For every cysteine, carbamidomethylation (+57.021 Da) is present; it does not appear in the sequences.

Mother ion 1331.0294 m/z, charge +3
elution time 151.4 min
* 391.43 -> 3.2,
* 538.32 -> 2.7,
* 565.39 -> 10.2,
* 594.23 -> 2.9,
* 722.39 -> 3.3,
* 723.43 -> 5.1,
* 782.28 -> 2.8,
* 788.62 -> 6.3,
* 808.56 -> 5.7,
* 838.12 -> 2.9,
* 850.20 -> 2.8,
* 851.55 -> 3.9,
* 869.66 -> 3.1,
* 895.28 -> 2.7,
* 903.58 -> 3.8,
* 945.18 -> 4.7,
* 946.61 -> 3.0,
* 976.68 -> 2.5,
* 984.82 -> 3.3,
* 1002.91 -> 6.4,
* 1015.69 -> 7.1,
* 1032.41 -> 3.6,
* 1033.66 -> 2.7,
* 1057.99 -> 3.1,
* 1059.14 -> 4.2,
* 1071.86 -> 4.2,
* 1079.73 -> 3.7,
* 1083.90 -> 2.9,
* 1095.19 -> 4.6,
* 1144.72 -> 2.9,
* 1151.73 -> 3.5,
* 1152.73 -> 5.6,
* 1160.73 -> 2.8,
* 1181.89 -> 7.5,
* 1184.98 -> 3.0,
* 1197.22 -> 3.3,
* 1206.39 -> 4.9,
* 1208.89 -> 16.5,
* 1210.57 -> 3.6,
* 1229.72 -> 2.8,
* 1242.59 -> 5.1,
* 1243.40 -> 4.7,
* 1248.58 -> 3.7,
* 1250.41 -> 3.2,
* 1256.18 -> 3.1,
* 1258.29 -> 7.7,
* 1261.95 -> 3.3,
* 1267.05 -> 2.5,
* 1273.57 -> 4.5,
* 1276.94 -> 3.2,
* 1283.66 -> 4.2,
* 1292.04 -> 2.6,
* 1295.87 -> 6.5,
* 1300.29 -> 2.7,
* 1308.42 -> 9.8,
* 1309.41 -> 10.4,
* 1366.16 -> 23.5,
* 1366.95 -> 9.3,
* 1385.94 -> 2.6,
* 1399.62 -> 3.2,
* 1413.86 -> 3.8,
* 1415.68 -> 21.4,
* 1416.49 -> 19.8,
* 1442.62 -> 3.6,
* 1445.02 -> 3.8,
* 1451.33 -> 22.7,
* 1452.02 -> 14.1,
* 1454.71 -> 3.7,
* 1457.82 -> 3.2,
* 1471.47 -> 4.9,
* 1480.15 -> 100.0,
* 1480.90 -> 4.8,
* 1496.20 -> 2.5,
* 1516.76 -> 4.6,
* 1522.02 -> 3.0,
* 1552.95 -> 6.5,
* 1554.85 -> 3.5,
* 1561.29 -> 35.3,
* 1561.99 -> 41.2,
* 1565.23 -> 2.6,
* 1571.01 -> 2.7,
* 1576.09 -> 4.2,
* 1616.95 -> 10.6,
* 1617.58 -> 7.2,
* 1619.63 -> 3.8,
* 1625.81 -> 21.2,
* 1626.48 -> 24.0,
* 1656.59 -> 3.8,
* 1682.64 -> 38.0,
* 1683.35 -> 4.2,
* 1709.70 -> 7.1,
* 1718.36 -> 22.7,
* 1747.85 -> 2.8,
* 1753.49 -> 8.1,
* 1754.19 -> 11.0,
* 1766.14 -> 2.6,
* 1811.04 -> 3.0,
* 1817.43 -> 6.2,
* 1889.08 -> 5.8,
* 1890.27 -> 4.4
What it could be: {"ENIQAALEYGAVDTVIDAIDTIVTSK(+8)DDQTIDAIPVR(+10)": 0.90}
Modified residues: a heavy SILAC label on K26 and a heavy SILAC label on R37
Elemental formula: C160[13C]12H282N38[15N]6O63
Error: +5.6 ppm
Matched intensity: 39%
Bonds covered: 12 of 36
Neutral mass: 3990.066 Da
Order not fixed by the main ion series: E1-Q4, V12-D13, T14-I16, A18-D32, A33-R37
Fragment ions:
mz,ion
1480.15,y28^2+
1561.99,y29^2+
1682.64,y31^2+
1626.48,y30^2+
1718.36,y32^2+
1452.02,y27^2+
1754.19,y33^2+
1309.41,y24^2+
565.39,y5
1152.73,y21^2+
1242.59,b12-NH3
1243.40,b12-NH3 13C
1095.19,y20^2+
1032.41,b9
722.39,b7-H2O
1160.73,b11
538.32,b5-H2O

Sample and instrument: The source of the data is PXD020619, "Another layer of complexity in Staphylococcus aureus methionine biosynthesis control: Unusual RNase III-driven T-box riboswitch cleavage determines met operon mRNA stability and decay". Organism: Staphylococcus aureus subsp. aureus str. Newman. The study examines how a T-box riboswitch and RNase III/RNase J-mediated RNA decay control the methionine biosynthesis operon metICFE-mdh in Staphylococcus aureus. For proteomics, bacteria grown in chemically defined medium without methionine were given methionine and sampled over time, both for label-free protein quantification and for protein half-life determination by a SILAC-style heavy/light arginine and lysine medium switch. Digestion was done with trypsin. Spectra were acquired by CID fragmentation. Fragment masses are of low resolution, good to about 0.5 m/z.